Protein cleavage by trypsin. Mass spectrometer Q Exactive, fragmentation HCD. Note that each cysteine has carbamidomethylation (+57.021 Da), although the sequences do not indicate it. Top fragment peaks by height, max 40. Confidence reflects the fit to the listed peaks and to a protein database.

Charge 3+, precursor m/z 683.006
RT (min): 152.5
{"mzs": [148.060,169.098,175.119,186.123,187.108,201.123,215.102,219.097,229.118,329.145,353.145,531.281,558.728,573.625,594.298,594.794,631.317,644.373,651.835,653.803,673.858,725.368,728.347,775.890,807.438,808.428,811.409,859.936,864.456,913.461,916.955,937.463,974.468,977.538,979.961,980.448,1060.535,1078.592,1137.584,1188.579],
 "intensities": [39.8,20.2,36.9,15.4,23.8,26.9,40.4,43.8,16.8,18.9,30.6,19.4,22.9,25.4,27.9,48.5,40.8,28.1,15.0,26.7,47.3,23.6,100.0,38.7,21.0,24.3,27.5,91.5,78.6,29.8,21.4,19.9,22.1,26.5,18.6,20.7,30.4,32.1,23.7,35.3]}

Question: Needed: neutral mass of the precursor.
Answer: Applying (m/z − 1.00728) × 3 yields 2045.996 Da.

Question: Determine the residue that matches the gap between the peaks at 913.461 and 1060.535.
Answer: With a residue mass of 147.068, phenylalanine (F) matches the gap of 147.074.

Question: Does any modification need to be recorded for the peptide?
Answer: No, none to report.

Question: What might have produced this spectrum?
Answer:
#1 VDNPATFELFGKPGHFDR, firm, 99%

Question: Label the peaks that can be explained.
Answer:
175.119  y1
728.347  y6
913.461  y8
1060.535  y9
651.835  y11^2+
725.368  y12^2+
775.890  y13^2+
811.409  y14^2+
859.936  y15^2+
573.625  y15^3+
916.955  y16^2+
974.468  y17^2+
215.102  b2
329.145  b3
187.108  a2